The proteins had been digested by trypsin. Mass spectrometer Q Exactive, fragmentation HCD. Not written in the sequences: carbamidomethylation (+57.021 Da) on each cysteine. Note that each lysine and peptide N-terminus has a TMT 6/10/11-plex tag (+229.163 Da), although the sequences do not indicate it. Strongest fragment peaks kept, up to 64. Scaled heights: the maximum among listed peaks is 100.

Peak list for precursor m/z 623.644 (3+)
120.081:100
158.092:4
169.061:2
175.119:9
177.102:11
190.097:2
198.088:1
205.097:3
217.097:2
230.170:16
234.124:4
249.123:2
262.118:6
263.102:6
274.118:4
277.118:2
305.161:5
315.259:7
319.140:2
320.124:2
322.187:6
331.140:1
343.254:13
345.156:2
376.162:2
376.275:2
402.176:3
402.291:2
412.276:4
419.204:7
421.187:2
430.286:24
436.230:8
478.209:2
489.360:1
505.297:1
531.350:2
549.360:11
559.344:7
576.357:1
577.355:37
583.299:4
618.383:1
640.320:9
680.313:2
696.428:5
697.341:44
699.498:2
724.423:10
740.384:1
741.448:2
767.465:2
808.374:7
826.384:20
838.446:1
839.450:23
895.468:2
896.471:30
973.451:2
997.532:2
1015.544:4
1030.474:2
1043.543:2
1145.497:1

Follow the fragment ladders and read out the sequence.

The precursor at m/z 623.644 with charge 3+ has a neutral mass of 1867.910 Da.

Reading from the C-terminal end, the y series starts at water plus a proton (19.018):
y1 175.119: +156.101 = R
y2 322.187: +147.068 = F
y3 436.230: +114.043 = N
y4 583.299: +147.069 = F
y5 640.320: +57.021 = G
y6 697.341: +57.021 = G
y7 826.384: +129.043 = E
y8 973.451: +147.067 = F
y9 1030.474: +57.023 = G
y10 1145.497: +115.023 = D
Step from the last y ion to MH+: 723.42 = an unresolved gap

b-ion ladder, read starting at the N-terminus, from a single proton (1.007):
b1 343.254: +342.247 = L/I with the terminal +229.16
b2 430.286: +87.032 = S
b3 577.355: +147.069 = F
b4 724.423: +147.068 = F
b5 839.450: +115.027 = D
b6 896.471: +57.021 = G
b7 1043.543: +147.072 = F

Answer: the peptide is ISFFDGFEGGFNFR, with calculated mass 1867.910 Da. Note that the steps do not separate L from I.

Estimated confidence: 99%
Peaks accounted for: {"120.081": "immonium F", "158.092": "y1-NH3", "175.119": "y1", "177.102": "GF-CO internal", "205.097": "GF internal", "230.170": "whole tag", "234.124": "FN-CO internal", "249.123": "FE-CO internal", "262.118": "FN internal", "263.102": "FD internal", "277.118": "FE internal", "305.161": "y2-NH3", "315.259": "a1", "319.140": "GFN internal", "320.124": "FDG internal", "322.187": "y2", "343.254": "b1", "376.162": "GGFN internal", "402.291": "a2", "412.276": "b2-H2O", "419.204": "y3-NH3", "430.286": "b2", "436.230": "y3", "549.360": "a3", "559.344": "b3-H2O", "577.355": "b3", "583.299": "y4", "640.320": "y5", "680.313": "y6-NH3", "696.428": "a4", "697.341": "y6", "724.423": "b4", "808.374": "y7-H2O", "826.384": "y7", "839.450": "b5", "896.471": "b6", "973.451": "y8", "1015.544": "a7", "1030.474": "y9", "1043.543": "b7", "1145.497": "y10"}